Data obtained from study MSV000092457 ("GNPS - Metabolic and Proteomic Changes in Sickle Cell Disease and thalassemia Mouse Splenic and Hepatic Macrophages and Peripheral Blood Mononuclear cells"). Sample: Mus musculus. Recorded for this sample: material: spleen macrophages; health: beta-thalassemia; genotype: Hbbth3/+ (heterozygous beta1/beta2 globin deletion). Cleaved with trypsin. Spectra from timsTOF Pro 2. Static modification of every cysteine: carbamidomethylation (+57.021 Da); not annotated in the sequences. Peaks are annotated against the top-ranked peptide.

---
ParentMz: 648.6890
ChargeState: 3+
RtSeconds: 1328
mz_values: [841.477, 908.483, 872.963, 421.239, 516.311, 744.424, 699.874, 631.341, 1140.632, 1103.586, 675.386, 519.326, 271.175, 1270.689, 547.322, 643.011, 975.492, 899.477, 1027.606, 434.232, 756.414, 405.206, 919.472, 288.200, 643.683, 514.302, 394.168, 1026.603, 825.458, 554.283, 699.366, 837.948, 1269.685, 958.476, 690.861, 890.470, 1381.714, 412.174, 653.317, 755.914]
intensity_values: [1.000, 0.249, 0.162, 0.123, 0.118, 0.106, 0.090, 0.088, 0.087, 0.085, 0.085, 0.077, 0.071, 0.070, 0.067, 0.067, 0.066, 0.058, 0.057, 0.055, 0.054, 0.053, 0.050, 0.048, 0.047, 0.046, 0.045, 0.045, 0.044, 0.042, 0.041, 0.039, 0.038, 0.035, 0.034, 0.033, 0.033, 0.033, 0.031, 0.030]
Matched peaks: [(271.175, "b3"), (288.200, "y2"), (421.239, "y7²⁺"), (434.232, "b4"), (516.311, "y4"), (519.326, "a5"), (547.322, "b5"), (554.283, "internal PLDEV"), (631.341, "y5"), (643.011, "prec-NH3³⁺"), (675.386, "b6"), (690.861, "y12-NH3²⁺"), (699.366, "y12²⁺"), (744.424, "y6"), (755.914, "y13²⁺"), (841.477, "y7"), (872.963, "y15²⁺"), (899.477, "y16-H2O²⁺"), (908.483, "y16²⁺"), (958.476, "b9-NH3"), (975.492, "b9"), (1026.603, "y9"), (1027.606, "y9 M+1"), (1103.586, "b10"), (1140.632, "y10"), (1269.685, "y11")]
Top hit: KAAYLQENGKPLDEVLR (secure, 99%)
PTMs: none; Chemical formula: C86H142N24O27; Monoisotopic mass: 1943.0476 Da; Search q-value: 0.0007; Protein's organism: Mus musculus; Neutral mass: 1943.045 Da; Peptide ends: one end was not made by the enzyme; Stretches of unproven order: E14-V15, L16-R17